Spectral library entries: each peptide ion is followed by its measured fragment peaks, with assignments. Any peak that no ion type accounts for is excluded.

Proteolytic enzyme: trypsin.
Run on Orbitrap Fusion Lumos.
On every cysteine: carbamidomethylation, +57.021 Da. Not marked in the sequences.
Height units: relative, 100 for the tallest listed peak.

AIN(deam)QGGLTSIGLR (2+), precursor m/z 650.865
873.515; I=100 <y9>
1116.598; I=63 <y11>
157.134; I=59 <a2>
646.389; I=44 <y6>
816.493; I=35 <y8>
185.129; I=24 <b2>
1001.573; I=24 <y10>
545.341; I=21 <y5>
244.093; I=19 <N(deam)Q internal>
984.546; I=16 <y10-NH3>
175.119; I=15 <y1>
345.225; I=14 <y3>
300.156; I=11 <b3>
759.468; I=11 <y7>
229.119; I=10 <IN(deam) internal>
1099.573; I=9 <y11-NH3>
357.177; I=9 <IN(deam)Q internal>
492.284; I=9 <y10-H2O 2+>
201.123; I=7 <SI internal>
458.309; I=6 <y4>
173.129; I=5 <SI-CO internal>
301.116; I=5 <N(deam)QG internal>
216.099; I=4 <N(deam)Q-CO internal>
Confidence: very strong, 99%